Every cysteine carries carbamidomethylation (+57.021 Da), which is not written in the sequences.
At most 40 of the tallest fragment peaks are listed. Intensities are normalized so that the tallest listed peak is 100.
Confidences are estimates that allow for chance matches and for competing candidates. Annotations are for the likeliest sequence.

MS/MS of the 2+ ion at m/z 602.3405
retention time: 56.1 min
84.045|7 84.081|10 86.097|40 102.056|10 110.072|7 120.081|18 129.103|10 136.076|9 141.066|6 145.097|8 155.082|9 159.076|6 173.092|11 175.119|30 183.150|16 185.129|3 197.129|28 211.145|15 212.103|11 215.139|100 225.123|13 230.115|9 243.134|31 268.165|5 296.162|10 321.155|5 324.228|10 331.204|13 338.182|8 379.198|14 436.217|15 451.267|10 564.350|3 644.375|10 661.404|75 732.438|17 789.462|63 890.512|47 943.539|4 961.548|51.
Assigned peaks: 175.119: y1 +R | 338.182: y2 +Y | 451.267: y3 +L | 564.350: y4 +I | 661.404: y5 +P | 331.204: y5²⁺ | 732.438: y6 +A | 789.462: y7 +G | 890.512: y8 +T | 961.548: y9 +A | 243.134: b2 +EL | 321.155: y2-NH3 | 644.375: y5-NH3 | 943.539: y9-H2O | 225.123: b2-H2O | 296.162: b3-H2O | 102.056: a1 | 215.139: a2 | 141.066: int TG-H2O | 145.097: int AT-CO | 155.082: int AT-H2O | 159.076: int TG | 173.092: int AT | 183.150: int PI-CO | 185.129: int LA | 211.145: int PI | 212.103: int ATG-H2O | 230.115: int ATG | 324.228: int PIL | 84.045: immonium E-H2O | 86.097: immonium L/I | 136.076: immonium Y
Hits:
1. ELATGAPILYR (confidence 99%)
Modified residues: none
Chemical formula: C55H90N14O16
Monoisotopic mass: 1202.6659 Da
Precursor mass error: +0.4 ppm
Share of listed intensity explained: 86%
Order not shown by the fragments: E1-L2

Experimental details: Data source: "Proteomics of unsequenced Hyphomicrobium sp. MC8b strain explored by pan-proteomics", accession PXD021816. Derived from Hyphomicrobium sp. MC8b. Peptides were produced with trypsin as the protease. For these measurements the instrument was Q Exactive HF.